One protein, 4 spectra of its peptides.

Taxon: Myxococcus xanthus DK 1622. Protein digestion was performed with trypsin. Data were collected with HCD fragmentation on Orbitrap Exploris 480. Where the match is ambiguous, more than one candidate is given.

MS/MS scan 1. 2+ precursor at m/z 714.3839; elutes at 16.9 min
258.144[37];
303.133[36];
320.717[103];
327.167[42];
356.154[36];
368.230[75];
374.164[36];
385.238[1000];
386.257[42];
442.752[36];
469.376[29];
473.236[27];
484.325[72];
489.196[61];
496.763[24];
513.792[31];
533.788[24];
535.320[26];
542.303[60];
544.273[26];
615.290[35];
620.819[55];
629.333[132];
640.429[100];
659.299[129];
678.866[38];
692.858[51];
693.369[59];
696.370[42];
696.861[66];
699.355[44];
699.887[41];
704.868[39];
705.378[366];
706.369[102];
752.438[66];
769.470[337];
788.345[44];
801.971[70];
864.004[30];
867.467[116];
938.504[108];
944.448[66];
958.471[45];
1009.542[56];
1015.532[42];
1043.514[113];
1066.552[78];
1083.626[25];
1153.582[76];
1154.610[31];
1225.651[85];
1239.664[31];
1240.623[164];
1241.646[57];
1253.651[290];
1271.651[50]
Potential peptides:
1. AVSSGAADERVPLR, probability 0.99
Assignments: 705.378: prec-H2O^2, 769.470: y6, 1253.651: b13, 1240.623: y12-NH3, 629.333: y12^2, 659.299: b8, 867.467: y7-NH3, 1043.514: b11, 938.504: y8-NH3, 640.429: y5, 1225.651: a13, 368.230: y3-NH3, 484.325: y4, 944.448: b10, 752.438: y6-NH3, 542.303: y10^2, 1009.542: y9-NH3, 620.819: y12-NH3^2, 788.345: b9, 327.167: b4-H2O, 678.866: y13^2, 258.144: b3, 303.133: int SSGA, 442.752: y7^2, 513.792: y9^2, 473.236: b6, 544.273: b7, 533.788: y10-NH3^2

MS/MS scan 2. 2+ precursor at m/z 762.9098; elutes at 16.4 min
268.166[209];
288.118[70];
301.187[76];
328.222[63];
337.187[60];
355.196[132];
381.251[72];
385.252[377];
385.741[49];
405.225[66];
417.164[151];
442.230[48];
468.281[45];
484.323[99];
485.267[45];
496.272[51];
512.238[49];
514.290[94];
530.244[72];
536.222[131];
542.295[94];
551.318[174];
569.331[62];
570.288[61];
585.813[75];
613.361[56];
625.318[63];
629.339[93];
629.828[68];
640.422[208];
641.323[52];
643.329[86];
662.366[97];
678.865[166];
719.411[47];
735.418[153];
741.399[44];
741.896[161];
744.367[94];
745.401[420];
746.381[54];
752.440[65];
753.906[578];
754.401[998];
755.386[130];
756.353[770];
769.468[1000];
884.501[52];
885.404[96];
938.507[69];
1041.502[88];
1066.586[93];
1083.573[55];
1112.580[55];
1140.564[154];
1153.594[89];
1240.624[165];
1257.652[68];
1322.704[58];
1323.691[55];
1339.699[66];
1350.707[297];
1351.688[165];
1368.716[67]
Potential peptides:
1. PAVSSGAADERVPLR, probability 0.99
Assignments: 769.468: y6, 754.401: prec-NH3^2, 756.353: b9, 753.906: prec-H2O^2, 385.252: y3, 1350.707: b14, 268.166: b3, 640.422: y5, 678.865: y13^2, 1240.624: y12-NH3, 1140.564: b12, 355.196: b4, 484.323: y4, 885.404: b10, 542.295: y10^2, 629.339: y12^2, 1153.594: y11-NH3, 1041.502: b11, 585.813: y11^2, 938.507: y8-NH3, 1257.652: y12, 1339.699: y13-NH3, 752.440: y6-NH3, 570.288: b7, 337.187: b4-H2O, 1322.704: a14, 1083.573: y10, 641.323: b8, 884.501: y7, 512.238: b11-H2O^2, 442.230: b5

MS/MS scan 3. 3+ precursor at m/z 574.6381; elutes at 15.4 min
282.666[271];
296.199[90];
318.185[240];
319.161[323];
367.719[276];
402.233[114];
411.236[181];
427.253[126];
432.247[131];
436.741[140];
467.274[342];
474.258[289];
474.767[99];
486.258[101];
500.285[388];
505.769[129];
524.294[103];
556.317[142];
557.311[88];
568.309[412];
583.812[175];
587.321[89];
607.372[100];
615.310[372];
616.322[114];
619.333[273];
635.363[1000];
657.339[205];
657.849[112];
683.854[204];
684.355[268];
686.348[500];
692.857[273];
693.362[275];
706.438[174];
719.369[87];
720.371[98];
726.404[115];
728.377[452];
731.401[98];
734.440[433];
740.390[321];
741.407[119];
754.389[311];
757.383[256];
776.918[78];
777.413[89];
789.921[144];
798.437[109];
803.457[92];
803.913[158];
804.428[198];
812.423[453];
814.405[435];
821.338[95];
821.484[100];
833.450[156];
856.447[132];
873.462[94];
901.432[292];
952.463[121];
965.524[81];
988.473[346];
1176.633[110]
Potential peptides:
1. ARPAAPAVSSGAADERVP, probability 0.99
Assignments: 635.363: b7, 686.348: y6, 814.405: y8, 734.440: b8, 500.285: y4, 615.310: y5, 988.473: y10, 467.274: b5, 754.389: b16^2, 901.432: y9, 474.258: b11-H2O^2, 367.719: b8^2, 282.666: b6^2, 757.383: y7, 318.185: b7^2, 804.428: b9-NH3, 411.236: b9^2, 706.438: a8, 803.913: b17^2, 402.233: b9-H2O^2, 607.372: a7, 803.457: b9-H2O, 965.524: b11

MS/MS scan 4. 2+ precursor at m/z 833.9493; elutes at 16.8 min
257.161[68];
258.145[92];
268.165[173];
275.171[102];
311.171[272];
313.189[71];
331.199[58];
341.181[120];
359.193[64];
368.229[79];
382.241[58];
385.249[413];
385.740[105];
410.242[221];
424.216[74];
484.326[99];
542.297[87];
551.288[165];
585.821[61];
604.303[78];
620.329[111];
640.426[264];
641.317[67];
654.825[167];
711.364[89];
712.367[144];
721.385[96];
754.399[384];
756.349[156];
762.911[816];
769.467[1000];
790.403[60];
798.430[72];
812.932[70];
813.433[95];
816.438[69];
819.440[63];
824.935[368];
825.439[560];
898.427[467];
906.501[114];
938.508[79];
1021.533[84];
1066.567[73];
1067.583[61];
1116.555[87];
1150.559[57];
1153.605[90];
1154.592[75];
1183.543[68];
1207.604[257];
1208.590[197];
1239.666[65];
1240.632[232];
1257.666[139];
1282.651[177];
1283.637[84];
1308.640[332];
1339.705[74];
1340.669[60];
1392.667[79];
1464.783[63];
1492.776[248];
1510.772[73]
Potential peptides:
1. AAPAVSSGAADERVPLR, probability 0.99
Assignments: 769.467: y6, 762.911: y15^2, 825.439: prec-NH3^2, 898.427: b11, 385.249: y3, 754.399: y15-NH3^2, 824.935: prec-H2O^2, 311.171: b4, 640.426: y5, 1492.776: b16, 1240.632: y12-NH3, 410.242: b5, 1282.651: b14, 268.165: int PAV, 712.367: b9, 1257.666: y12, 620.329: y12-H2O^2, 484.326: y4, 258.145: int AVS, 1153.605: y11-NH3, 542.297: y10^2, 938.508: y8-NH3, 368.229: y3-NH3, 1339.705: y13-NH3, 1066.567: y10-NH3, 798.430: y16^2, 641.317: b8, 1239.666: y12-H2O, 1464.783: a16, 585.821: y11^2

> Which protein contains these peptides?
Dihydrolipoamide acetyltransferase component of pyruvate dehydrogenase complex (MXAN_4217, Q1D4N1).

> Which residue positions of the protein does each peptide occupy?
ARPAAPAVSSGAADERVP (170-187), AAPAVSSGAADERVPLR (173-189), PAVSSGAADERVPLR (175-189), AVSSGAADERVPLR (176-189).

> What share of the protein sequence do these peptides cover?
The protein has 416 residues and they cover 20 of them (5%).